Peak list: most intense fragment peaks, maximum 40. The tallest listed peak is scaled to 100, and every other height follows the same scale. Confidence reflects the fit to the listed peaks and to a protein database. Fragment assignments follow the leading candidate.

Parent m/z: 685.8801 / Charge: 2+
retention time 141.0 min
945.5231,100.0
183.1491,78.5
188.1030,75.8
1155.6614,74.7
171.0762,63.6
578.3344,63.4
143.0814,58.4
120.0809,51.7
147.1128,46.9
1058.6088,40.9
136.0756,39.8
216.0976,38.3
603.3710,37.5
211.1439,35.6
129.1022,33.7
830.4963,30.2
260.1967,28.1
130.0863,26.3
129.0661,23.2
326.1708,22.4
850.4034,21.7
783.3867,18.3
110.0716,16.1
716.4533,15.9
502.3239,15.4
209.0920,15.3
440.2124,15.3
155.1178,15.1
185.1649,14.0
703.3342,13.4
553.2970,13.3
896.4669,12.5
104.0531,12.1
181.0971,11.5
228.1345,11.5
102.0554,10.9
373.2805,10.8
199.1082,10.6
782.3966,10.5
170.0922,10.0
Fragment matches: 147.1128 y1 +K; 260.1967 y2 +L; 373.2805 y3 +L; 502.3239 y4 +E; 603.3710 y5 +T; 716.4533 y6 +L; 830.4963 y7 +N; 945.5231 y8 +D; 1058.6088 y9 +L; 1155.6614 y10 +P; 578.3344 y10^2+; 216.0976 b2 +NT; 129.1022 y1-H2O; 130.0863 y1-NH3; 188.1030 a2; 181.0971 int. TP-H2O; 183.1491 int. PL-CO; 199.1082 int. TP; 211.1439 int. PL; 228.1345 int. NL; 326.1708 int. PLD; 440.2124 int. PLDN; 553.2970 int. PLDNL; 102.0554 imm E
First choice: NTPLDNLTELLK
P(correct): 0.99
Other possibilities: none close
Mods: none; Calculated monoisotopic mass: 1369.7453 Da; Share of listed intensity explained: 68%; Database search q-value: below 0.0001; Protein: Desmoplakin a (LOC127373778, A0A8C4HWH1); Position in protein: 410-421

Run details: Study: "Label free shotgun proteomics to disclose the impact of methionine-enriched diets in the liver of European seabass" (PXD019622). Organism of origin: Dicentrarchus labrax. The sample: material: liver; time: 85 days of feeding. The digesting enzyme was trypsin. Instrument of acquisition: Q Exactive.